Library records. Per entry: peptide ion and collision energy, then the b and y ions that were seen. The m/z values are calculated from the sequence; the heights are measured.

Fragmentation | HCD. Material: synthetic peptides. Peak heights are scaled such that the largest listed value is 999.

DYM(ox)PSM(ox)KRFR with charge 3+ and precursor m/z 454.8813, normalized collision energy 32
175.119 57 y1
279.098 136 b2
322.187 23 y2
420.729 45 y6²⁺
426.133 68 b3
469.255 999 y7²⁺
542.773 227 y8²⁺
606.383 11 y4

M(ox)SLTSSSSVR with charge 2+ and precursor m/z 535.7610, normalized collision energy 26
175.119 30 y1
235.075 350 b2
274.187 10 y2
348.159 410 b3
361.219 30 y3
418.727 20 y8²⁺
448.251 70 y4
449.206 90 b4
535.283 180 y5
622.315 440 y6
723.363 999 y7
836.447 270 y8
923.479 100 y9

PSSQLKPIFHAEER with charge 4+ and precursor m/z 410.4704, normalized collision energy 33
175.119 250 y1
185.092 160 b2
272.124 70 b3
304.162 470 y2
321.154 500 y5²⁺
333.507 90 y8³⁺
369.711 30 b7²⁺
379.213 20 b10³⁺
394.688 330 y6²⁺
400.183 410 b4
426.253 20 b8²⁺
433.204 270 y3
451.230 200 y7²⁺
456.586 20 y11³⁺
485.597 100 y12³⁺
499.756 749 y8²⁺
504.241 999 y4
513.267 110 b5
514.607 140 y13³⁺
563.804 180 y9²⁺
620.346 30 y10²⁺
641.300 559 y5
684.375 20 y11²⁺
788.369 689 y6
901.453 160 y7
998.505 240 y8

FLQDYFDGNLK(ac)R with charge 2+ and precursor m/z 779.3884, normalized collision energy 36
175.119 230 y1
261.160 170 b2
345.224 100 y2
389.218 50 b3
458.309 80 y3
504.245 70 b4
572.352 60 y4
629.373 999 y5
744.400 470 y6
891.468 609 y7
1054.532 470 y8
1169.559 480 y9
1297.617 190 y10
1410.701 20 y11

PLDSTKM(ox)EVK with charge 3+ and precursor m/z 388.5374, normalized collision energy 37
147.113 999 y1
211.144 360 b2
246.181 759 y2
326.171 589 b3
375.224 120 y3
376.205 30 y6²⁺
395.194 130 b7²⁺
413.203 130 b4
419.721 80 y7²⁺
477.234 80 y8²⁺
514.251 40 b5
522.259 240 y4
642.346 60 b6
650.354 110 y5
751.402 60 y6
838.434 60 y7
953.461 70 y8

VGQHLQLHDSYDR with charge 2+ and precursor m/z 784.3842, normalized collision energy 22
175.119 659 y1
422.215 380 b4
535.299 629 b5
540.241 839 y4
642.310 999 y10²⁺
655.268 200 y5
663.357 310 b6
697.328 170 b12²⁺
706.339 220 y11²⁺
734.850 290 y12²⁺
776.441 420 b7
792.327 549 y6
905.411 380 y7
913.500 190 b8
1028.527 599 b9
1146.554 410 y9
1393.650 430 b12

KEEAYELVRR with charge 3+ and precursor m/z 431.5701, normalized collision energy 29
175.119 100 y1
272.190 70 y4²⁺
418.243 30 y6²⁺
453.761 160 y7²⁺
518.283 410 y8²⁺
543.373 20 y4
582.804 999 y9²⁺

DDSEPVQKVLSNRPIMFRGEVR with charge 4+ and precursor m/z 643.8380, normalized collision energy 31
175.119 20 y1
231.061 190 b2
274.187 130 y2
318.093 120 b3
447.136 20 b4
525.624 20 y13³⁺
552.803 20 y9²⁺
558.647 50 y14³⁺
601.345 80 y15³⁺
677.054 100 y17³⁺
709.405 999 y18³⁺
752.420 70 y19³⁺
767.055 20 b20³⁺
781.430 110 y20³⁺
787.933 10 y13²⁺
837.467 10 y14²⁺

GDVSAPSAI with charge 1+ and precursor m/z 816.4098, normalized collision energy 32
132.102 30 y1
173.056 10 b2
203.139 80 y2
272.124 50 b3
290.171 110 y3
359.156 40 b4
387.224 999 y4
430.193 60 b5
458.261 70 y5
527.246 20 b6
685.315 10 b8

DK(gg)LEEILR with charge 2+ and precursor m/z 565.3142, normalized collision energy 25
175.119 120 y1
288.203 140 y2
358.172 310 b2
401.287 100 y3
471.256 220 b3
507.801 310 y7²⁺
530.330 190 y4
600.299 60 b4
659.372 539 y5
729.341 40 b5
772.456 999 y6
842.425 70 b6
955.509 70 b7